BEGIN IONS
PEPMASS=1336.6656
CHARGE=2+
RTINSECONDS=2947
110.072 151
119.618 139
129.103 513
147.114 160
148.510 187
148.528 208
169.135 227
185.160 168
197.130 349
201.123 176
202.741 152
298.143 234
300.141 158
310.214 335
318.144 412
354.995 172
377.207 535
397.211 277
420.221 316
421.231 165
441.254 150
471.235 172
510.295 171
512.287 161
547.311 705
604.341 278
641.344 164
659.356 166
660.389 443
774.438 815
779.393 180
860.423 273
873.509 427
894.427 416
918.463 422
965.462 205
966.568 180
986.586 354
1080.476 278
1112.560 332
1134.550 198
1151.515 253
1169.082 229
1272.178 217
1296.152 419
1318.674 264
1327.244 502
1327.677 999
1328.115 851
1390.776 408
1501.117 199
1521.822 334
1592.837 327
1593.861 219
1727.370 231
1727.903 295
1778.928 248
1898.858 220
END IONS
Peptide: FSTISKDDADAMFEQLVNLGLTEK (confidence 99%)
Modifications: none
Molecular formula: C117H186N28O41S
Monoisotopic mass: 2671.3051 Da
Matched intensity: 51%
Bond coverage: 15 of 23
Organism: Methanococcus maripaludis
Observed mass: 2671.317 Da
Residues the ladder does not order: F1-T3, S5-D7, F13-Q15, G20-L21, T22-E23
Annotation:
* 1327.677 = precursor-H2O++
* 774.438 = y7+
* 547.311 = y5+
* 377.207 = y3+
* 129.103 = y1-H2O+
* 660.389 = y6+
* 873.509 = y8+
* 894.427 = b8+
* 318.144 = b3-H2O+
* 1390.776 = y12+
* 986.586 = y9+
* 1521.822 = y13+
* 1112.560 = y20++
* 1592.837 = y14+
* 1080.476 = b10+
* 1151.515 = b11+
* 1778.928 = y16+
* 1169.082 = y21++
* 1898.858 = b17+
* 965.462 = b9+
* 779.393 = b7+
* 201.123 = internal IS
* 147.114 = y1+

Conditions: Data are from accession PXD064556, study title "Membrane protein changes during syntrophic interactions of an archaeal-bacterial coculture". The study covers Nitratidesulfovibrio vulgaris str. Hildenborough and Methanococcus maripaludis S2. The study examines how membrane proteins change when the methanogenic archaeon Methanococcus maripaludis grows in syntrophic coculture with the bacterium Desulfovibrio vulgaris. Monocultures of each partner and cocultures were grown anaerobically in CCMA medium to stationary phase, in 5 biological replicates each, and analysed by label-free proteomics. The sample: treatment: monoculture; material: whole cells; medium: CCMA medium, anaerobic, 37 °C; time: stationary phase. The sample was digested using trypsin. The peptide ions were fragmented by HCD; the mass spectrometer was Orbitrap Exploris 480.